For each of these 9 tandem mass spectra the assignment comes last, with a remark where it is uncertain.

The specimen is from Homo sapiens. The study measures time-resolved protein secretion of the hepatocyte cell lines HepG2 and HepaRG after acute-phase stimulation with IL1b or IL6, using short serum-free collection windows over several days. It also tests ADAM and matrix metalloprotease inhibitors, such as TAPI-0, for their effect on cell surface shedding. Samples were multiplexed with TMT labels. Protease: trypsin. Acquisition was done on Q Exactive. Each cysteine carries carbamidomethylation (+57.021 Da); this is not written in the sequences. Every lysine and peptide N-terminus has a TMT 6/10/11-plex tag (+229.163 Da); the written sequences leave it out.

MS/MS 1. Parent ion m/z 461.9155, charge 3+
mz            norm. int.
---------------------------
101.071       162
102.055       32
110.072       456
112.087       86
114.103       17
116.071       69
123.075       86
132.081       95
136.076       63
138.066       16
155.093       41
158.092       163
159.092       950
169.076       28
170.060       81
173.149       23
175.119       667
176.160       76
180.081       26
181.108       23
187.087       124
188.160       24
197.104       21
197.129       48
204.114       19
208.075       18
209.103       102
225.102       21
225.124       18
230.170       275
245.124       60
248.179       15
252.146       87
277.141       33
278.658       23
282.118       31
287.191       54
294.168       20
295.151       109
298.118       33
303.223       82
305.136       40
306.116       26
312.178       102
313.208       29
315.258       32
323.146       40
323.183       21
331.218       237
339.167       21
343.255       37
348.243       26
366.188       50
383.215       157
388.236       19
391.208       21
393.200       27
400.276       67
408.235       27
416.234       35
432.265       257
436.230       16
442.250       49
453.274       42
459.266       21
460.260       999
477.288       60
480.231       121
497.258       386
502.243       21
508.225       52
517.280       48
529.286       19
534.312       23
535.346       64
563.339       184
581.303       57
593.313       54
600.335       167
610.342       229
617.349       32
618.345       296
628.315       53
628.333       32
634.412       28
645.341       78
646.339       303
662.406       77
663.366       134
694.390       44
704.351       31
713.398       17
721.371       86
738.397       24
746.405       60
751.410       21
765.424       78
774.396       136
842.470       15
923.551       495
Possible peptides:
- TEWQLNAHR - 99%
Matched peaks:
- imm. Q, 101.071
- imm. E, 102.055
- imm. H, 110.072
- imm. R-NH3, 112.087
- y1-NH3, 158.092
- imm. W, 159.092
- y1, 175.119
- internal AH-CO, 181.108
- internal AH, 209.103
- whole tag, 230.170
- y2-H2O, 294.168
- y2-NH3, 295.151
- a1, 303.223
- y2, 312.178
- internal NAH, 323.146
- b1, 331.218
- y3-NH3, 366.188
- y3, 383.215
- a2, 432.265
- internal LNAH, 436.230
- b2-H2O, 442.250
- b2, 460.260
- y4-NH3, 480.231
- y4, 497.258
- y5-NH3, 593.313
- y5, 610.342
- a3, 618.345
- b3-H2O, 628.333
- b3, 646.339
- y6-NH3, 721.371
- y6, 738.397
- a4, 746.405
- b4, 774.396

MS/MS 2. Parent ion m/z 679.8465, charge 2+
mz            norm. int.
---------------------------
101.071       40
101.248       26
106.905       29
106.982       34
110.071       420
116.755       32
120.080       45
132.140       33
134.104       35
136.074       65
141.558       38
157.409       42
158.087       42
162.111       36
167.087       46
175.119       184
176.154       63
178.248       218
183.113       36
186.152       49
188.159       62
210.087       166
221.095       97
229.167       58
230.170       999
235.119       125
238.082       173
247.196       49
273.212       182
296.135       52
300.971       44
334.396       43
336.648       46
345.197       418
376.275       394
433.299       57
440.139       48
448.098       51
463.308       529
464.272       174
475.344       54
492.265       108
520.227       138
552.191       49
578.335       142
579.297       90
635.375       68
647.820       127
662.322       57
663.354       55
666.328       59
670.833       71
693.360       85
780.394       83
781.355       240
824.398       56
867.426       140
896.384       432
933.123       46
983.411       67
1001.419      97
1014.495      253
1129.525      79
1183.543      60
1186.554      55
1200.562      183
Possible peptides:
- DFSSDDSK - 99%
Matched peaks:
- imm. F, 120.080
- whole tag, 230.170
- b1, 345.197
- y1, 376.275
- y2, 463.308
- a2, 464.272
- b2, 492.265
- y3, 578.335
- b3, 579.297
- b4, 666.328
- y4, 693.360
- y5, 780.394
- b5, 781.355
- y6, 867.426
- b6, 896.384
- b7, 983.411
- y7, 1014.495

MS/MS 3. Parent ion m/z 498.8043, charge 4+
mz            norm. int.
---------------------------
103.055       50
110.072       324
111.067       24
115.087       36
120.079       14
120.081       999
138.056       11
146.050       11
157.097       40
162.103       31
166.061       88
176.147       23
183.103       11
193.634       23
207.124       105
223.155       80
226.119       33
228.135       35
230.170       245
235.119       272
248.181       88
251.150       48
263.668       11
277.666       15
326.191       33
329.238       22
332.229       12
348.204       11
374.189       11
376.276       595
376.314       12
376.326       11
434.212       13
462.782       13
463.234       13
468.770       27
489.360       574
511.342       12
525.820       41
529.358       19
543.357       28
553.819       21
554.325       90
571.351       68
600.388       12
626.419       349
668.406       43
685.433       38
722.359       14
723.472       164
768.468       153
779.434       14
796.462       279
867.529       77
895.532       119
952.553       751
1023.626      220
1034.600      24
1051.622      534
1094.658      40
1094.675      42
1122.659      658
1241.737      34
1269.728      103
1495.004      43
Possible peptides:
- RANPQVGVAFPHIK - 99%
Matched peaks:
- imm. H, 110.072
- imm. F, 120.081
- internal VG, 157.097
- internal PH-CO, 207.124
- internal HI-CO, 223.155
- internal PQ, 226.119
- internal QV, 228.135
- whole tag, 230.170
- internal PH, 235.119
- internal HI, 251.150
- b3-NH3 2+, 277.666
- b4-NH3 2+, 326.191
- internal PHI, 348.204
- y1, 376.276
- y6-NH3 2+, 462.782
- y2, 489.360
- a3, 543.357
- b3-NH3, 554.325
- b3, 571.351
- y3, 626.419
- b4, 668.406
- y4, 723.472
- a5, 768.468
- b5-NH3, 779.434
- b5, 796.462
- b6, 895.532
- b7, 952.553
- y7-NH3, 1023.626
- b8-NH3, 1034.600
- b8, 1051.622
- a9, 1094.658
- b9, 1122.659
- a10, 1241.737
- b10, 1269.728

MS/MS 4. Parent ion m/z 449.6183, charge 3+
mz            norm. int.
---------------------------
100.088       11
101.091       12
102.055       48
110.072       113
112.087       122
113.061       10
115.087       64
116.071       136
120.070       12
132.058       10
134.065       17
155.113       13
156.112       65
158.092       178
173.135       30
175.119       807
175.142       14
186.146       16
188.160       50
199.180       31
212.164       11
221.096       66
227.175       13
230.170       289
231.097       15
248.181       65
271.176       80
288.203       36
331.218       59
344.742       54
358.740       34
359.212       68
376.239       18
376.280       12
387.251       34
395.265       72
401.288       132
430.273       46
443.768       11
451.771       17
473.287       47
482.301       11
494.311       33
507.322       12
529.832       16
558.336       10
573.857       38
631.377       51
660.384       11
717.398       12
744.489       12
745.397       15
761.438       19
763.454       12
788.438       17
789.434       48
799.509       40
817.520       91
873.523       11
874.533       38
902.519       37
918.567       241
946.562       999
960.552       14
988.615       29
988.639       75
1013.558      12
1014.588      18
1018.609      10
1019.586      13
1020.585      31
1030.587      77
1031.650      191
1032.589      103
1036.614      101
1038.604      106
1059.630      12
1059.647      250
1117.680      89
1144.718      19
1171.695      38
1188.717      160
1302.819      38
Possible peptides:
- EKTELLR - 50%
- EKTEIIR - 50%
Mass alone cannot separate the I and L versions.
Matched peaks (top candidate):
- imm. E, 102.055
- imm. R-NH3, 112.087
- y1-NH3, 158.092
- y1, 175.119
- internal LL-CO, 199.180
- internal LL, 227.175
- whole tag, 230.170
- internal TE, 231.097
- y2-NH3, 271.176
- y2, 288.203
- a1, 331.218
- b2 2+, 358.740
- b1, 359.212
- y3, 401.288
- y5, 631.377
- b3-H2O, 799.509
- b3, 817.520
- a4, 918.567
- b4, 946.562
- y6, 988.639
- a5, 1031.650
- b5, 1059.647

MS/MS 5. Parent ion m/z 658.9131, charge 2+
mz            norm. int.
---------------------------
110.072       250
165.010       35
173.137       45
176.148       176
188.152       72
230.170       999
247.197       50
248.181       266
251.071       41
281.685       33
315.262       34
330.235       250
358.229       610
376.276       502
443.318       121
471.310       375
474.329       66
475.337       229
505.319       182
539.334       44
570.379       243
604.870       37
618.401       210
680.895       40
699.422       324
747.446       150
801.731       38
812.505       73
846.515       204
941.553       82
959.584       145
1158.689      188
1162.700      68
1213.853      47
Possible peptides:
- QLVEIEK - 98%
Matched peaks:
- whole tag, 230.170
- a1, 330.235
- b1, 358.229
- y1, 376.276
- a2, 443.318
- b2, 471.310
- y2, 505.319
- b3, 570.379
- y3, 618.401
- b4, 699.422
- y4, 747.446
- b5, 812.505
- y5, 846.515
- b6, 941.553

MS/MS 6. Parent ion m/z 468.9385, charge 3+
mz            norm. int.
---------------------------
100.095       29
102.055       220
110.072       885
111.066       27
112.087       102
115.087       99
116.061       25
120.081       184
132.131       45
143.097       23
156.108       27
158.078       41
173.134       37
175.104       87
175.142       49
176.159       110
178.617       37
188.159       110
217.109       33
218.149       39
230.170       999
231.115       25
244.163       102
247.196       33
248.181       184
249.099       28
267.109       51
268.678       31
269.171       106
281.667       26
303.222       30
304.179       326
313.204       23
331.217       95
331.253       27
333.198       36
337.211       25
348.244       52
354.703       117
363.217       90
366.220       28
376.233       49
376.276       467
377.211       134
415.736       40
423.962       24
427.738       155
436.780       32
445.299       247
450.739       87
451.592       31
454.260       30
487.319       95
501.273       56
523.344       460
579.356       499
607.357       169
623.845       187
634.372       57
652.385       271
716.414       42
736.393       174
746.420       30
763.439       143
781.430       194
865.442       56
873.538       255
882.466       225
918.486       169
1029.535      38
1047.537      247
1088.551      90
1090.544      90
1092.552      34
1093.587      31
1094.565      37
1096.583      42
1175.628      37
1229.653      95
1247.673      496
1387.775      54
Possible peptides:
- TRHEEFK - 99%
Matched peaks:
- imm. E, 102.055
- imm. H, 110.072
- imm. R-NH3, 112.087
- imm. F, 120.081
- whole tag, 230.170
- b2 2+, 244.163
- internal HE-H2O, 249.099
- internal HE, 267.109
- a1, 303.222
- b3-NH3 2+, 304.179
- b1, 331.217
- y1, 376.276
- b4 2+, 377.211
- y5-H2O 2+, 450.739
- b2, 487.319
- y2, 523.344
- b3-NH3, 607.357
- y3-H2O, 634.372
- y3, 652.385
- b4-NH3, 736.393
- y4, 781.430
- b5-NH3, 865.442
- b5, 882.466
- y5, 918.486
- b6, 1029.535

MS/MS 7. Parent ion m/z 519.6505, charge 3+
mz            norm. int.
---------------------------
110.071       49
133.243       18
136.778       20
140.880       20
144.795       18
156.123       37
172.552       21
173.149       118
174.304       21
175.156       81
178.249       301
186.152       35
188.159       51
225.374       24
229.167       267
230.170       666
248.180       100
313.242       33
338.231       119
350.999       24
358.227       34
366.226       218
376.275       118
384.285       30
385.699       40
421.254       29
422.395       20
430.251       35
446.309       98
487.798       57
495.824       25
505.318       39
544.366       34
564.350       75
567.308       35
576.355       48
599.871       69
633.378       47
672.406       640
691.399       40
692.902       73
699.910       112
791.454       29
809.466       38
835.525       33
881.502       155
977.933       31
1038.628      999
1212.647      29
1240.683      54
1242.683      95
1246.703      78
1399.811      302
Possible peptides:
- EAHKQEK - 90%
Matched peaks:
- imm. H, 110.071
- whole tag, 230.170
- y1, 376.275
- b2, 430.251
- y4 2+, 495.824
- y2, 505.318
- y5 2+, 564.350
- b3, 567.308
- y6 2+, 599.871
- y3, 633.378

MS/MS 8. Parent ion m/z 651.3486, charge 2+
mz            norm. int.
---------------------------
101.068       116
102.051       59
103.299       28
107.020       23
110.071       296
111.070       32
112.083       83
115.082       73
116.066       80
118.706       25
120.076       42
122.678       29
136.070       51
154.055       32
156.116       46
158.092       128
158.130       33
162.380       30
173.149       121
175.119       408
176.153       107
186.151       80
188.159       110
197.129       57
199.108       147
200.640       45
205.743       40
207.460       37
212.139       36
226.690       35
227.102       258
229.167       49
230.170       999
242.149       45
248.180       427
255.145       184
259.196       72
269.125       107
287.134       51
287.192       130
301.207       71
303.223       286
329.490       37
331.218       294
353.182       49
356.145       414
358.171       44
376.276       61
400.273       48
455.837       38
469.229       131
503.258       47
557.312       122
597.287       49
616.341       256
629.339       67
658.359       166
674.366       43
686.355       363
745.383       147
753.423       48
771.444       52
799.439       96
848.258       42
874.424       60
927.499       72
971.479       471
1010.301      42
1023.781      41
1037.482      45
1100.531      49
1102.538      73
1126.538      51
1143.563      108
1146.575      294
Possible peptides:
- TPEELQAER - 99%
Matched peaks:
- y1-NH3, 158.092
- y1, 175.119
- whole tag, 230.170
- y2-NH3, 287.134
- a1, 303.223
- b1, 331.218
- internal PEE, 356.145
- y3-NH3, 358.171
- a2, 400.273
- internal PEEL, 469.229
- y4, 503.258
- b3, 557.312
- internal PEELQ, 597.287
- y5, 616.341
- a4, 658.359
- b4, 686.355
- y6, 745.383
- a5, 771.444
- b5, 799.439
- y7, 874.424
- b6, 927.499
- y8, 971.479

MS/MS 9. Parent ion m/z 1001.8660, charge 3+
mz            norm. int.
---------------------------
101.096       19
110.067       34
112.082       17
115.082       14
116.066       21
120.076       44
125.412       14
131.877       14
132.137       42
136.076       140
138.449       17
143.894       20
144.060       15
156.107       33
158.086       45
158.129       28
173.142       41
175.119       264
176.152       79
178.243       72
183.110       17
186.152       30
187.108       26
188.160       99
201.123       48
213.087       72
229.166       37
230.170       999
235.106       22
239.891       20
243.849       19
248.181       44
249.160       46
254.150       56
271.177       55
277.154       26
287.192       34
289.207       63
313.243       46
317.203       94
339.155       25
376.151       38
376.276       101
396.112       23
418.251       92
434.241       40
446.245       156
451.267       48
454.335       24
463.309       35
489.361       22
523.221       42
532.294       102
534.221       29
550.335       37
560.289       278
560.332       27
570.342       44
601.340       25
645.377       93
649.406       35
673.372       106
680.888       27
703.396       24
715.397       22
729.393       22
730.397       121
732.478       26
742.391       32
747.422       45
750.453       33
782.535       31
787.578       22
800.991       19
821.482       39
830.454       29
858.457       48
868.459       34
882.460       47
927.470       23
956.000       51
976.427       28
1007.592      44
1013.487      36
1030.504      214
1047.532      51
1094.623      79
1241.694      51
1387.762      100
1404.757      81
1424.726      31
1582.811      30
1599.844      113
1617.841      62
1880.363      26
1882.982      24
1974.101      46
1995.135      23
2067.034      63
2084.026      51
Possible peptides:
- SENLGQGDKPDYFSSVATVVYLR - 99%
Matched peaks:
- imm. Y, 136.076
- y1, 175.119
- internal SV, 187.108
- internal TV, 201.123
- internal PD, 213.087
- whole tag, 230.170
- internal FS, 235.106
- internal YL-CO, 249.160
- y2-NH3, 271.177
- internal YL, 277.154
- a1, 289.207
- b1, 317.203
- internal PDY, 376.151
- a2, 418.251
- y3-NH3, 434.241
- b2, 446.245
- y3, 451.267
- internal PDYF, 523.221
- a3, 532.294
- y4, 550.335
- b3, 560.289
- internal DKP, 570.342
- a4, 645.377
- y5, 649.406
- b4, 673.372
- b5, 730.397
- y6, 750.453
- y7, 821.482
- a6, 830.454
- b6, 858.457
- y9, 1007.592
- b8-NH3, 1013.487
- b8, 1030.504
- y10, 1094.623
- y11, 1241.694
- b9, 1387.762
- y12, 1404.757
- b11-NH3, 1582.811
- b11, 1599.844
- y15, 1974.101
- b15-NH3, 2067.034
- b15, 2084.026